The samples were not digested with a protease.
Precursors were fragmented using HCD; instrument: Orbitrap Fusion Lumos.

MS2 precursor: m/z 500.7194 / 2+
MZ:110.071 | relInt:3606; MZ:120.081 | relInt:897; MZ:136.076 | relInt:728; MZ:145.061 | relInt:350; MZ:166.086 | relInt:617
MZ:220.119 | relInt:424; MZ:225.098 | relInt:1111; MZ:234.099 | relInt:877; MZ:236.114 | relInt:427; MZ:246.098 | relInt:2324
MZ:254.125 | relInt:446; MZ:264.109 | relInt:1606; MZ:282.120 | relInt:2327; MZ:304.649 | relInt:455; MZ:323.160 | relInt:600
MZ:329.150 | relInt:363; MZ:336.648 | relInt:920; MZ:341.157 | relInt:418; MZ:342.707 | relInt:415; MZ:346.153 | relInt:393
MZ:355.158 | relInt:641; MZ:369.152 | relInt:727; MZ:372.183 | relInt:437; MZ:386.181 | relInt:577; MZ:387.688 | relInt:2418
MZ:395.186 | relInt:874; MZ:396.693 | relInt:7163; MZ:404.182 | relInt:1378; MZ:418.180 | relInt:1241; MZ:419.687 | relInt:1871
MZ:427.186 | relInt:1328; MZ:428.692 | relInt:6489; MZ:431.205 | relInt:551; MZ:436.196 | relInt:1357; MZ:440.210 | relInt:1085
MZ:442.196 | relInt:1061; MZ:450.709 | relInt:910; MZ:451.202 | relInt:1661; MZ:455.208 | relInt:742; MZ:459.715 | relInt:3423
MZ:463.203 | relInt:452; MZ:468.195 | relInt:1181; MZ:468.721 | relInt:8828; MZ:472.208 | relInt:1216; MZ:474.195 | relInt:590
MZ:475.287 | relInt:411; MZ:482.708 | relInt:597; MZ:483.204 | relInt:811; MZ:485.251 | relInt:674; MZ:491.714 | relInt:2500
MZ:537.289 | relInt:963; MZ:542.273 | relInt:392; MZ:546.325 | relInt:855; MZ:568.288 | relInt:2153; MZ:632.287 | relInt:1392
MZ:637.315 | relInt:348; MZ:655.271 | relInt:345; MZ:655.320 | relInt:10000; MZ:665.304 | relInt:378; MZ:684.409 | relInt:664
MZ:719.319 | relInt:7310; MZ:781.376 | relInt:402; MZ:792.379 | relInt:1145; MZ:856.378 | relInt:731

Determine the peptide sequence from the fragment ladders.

The neutral mass of the precursor (m/z 500.7194, 2+) is 999.424 Da.

From the C-terminus, the y series, with water plus one proton (19.018) as its origin:
y1 166.086: +147.068 = F
y2 329.150: +163.064 = Y
y3 485.251: +156.101 = R
y4 632.287: +147.036 = M(+15.99)
y5 719.319: +87.032 = S
y6 856.378: +137.059 = H
Gap between the last y ion and the whole peptide (MH+): 144.05 = a gap, perhaps G + S

With a proton (1.007) as the starting point, the b ladder from the N-terminus reads:
b2 145.061: +144.054 = a gap, perhaps G + S
b3 282.120: +137.059 = H
b4 369.152: +87.032 = S

Partial sequence: {144.054}HSM(+15.99)RYF.

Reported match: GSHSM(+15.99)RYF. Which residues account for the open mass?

GS weighs 144.053, for the gap of 144.054.
Whole peptide: calculated 999.423 Da, measured 999.424.

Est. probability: 0.99
Matched peaks:
  110.071 immonium H
  120.081 immonium F
  136.076 immonium Y
  145.061 b_2
  166.086 y_1
  254.125 a_3
  264.109 b_3-H2O
  282.120 b_3
  329.150 y_2
  336.648 b_6^2
  341.157 a_4
  369.152 b_4
  396.693 y_6-CH4SO^2
  418.180 b_7^2
  419.687 y_6-H2O^2
  428.692 y_6^2
  440.210 y_7-CH4SO^2
  463.203 y_7-H2O^2
  468.721 p-CH4SO^2
  472.208 y_7^2
  485.251 y_3
  491.714 p-H2O^2
  568.288 y_4-CH4SO
  632.287 y_4
  655.320 y_5-CH4SO
  719.319 y_5
  792.379 y_6-CH4SO
  856.378 y_6